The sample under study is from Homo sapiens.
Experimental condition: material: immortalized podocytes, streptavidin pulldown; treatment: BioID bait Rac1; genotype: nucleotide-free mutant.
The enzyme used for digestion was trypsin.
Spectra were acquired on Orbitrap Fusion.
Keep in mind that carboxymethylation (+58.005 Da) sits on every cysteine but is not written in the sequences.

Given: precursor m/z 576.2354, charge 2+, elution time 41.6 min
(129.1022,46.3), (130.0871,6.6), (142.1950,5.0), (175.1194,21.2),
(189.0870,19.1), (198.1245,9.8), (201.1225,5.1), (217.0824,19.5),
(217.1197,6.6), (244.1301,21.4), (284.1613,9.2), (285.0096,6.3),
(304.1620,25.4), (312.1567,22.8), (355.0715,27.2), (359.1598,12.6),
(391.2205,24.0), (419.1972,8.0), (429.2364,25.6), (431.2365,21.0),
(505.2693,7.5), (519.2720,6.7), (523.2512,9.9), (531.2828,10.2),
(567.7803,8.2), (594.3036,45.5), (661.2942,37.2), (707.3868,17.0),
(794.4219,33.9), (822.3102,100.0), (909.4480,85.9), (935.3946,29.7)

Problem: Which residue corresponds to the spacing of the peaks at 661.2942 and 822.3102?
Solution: With a residue mass of 161.0147, cysteine (C) with carboxymethylation matches the gap of 161.0160.

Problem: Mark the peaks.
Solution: y1 +R (175.1194), y2 +E (304.1620), y5 +NQD (661.2942), y6 +C (822.3102), y7 +I (935.3946), b2 +DT (217.0824), b3-18 (312.1567), a2 (189.0870)

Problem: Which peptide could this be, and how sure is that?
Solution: DTICNQDER (confidence 0.99)